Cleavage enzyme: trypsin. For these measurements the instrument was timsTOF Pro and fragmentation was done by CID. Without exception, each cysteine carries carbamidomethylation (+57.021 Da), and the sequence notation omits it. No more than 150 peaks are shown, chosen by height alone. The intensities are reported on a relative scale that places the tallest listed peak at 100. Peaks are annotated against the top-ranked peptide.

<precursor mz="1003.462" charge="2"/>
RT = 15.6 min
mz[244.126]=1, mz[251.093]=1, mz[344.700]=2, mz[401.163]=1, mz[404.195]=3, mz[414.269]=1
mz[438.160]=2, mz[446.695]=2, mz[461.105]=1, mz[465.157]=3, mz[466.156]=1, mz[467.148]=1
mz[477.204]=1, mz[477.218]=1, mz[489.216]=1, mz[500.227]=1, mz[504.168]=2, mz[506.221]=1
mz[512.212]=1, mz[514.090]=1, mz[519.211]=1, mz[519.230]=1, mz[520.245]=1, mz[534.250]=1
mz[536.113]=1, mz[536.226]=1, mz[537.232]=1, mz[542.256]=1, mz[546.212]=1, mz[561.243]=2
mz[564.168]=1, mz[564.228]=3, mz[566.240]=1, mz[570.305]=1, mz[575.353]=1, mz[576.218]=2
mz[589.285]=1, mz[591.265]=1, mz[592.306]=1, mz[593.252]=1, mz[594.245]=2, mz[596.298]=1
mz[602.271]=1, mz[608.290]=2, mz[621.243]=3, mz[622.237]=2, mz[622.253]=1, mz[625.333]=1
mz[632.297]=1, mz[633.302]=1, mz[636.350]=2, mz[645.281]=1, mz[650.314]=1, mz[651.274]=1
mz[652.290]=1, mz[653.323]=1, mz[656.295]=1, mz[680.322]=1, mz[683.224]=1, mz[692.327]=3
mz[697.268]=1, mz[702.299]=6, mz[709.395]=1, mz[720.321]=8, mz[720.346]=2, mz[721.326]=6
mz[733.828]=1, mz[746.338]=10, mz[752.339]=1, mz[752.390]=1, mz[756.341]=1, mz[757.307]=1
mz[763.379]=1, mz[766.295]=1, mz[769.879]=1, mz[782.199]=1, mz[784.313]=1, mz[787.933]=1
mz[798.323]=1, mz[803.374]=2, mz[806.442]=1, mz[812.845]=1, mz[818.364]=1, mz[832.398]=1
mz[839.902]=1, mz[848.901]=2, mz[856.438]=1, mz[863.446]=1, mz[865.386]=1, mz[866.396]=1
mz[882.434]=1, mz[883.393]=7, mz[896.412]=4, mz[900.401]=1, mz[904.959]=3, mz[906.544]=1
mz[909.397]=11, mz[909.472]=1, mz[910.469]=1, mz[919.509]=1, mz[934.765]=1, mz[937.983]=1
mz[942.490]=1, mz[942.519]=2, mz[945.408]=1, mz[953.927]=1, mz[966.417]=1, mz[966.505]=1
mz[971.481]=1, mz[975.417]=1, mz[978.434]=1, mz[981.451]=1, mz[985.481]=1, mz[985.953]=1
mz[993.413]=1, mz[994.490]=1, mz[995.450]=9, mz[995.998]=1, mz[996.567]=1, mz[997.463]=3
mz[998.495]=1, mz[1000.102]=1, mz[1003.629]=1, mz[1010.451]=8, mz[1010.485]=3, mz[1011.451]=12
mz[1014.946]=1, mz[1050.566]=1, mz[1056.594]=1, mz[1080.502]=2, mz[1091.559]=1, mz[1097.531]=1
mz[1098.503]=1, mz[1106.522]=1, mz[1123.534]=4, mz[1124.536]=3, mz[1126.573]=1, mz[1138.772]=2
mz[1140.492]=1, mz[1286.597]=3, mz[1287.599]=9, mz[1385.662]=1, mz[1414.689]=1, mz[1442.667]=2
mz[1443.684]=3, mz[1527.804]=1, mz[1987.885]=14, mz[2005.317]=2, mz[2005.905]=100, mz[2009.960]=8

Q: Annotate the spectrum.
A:
401.163,b4
404.195,y4
465.157,int DEGY
466.156,int DEGY isotope
506.221,int YNLD
519.211,y5
546.212,b5-H2O
564.228,b5
593.252,a6
621.243,b6
632.297,y6
633.302,y6 isotope
692.327,a7
702.299,b7-H2O
720.321,b7
721.326,b7 isotope
746.338,y7
803.374,y14++
865.386,b8-H2O
866.396,b8-H2O isotope
883.393,b8
896.412,y16++
909.397,y8
945.408,y17-NH3++
953.927,y17++
978.434,b9-H2O
993.413,y9-NH3
1010.451,y9
1097.531,b10
1106.522,y10-NH3
1123.534,y10
1124.536,y10 isotope
1286.597,y11
1385.662,y12
1442.667,y13
2005.905,prec

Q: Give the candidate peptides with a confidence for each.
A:
1) VDEGYGVYLTYNLDGGDR - 99%

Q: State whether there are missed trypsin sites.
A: No, none.

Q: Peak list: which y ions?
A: y4, y5, y6, y7, y8, y9, y10, y11, y12, y13, y14, y16 and y17.

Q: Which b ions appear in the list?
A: b4, b5, b6, b7, b8 and b10.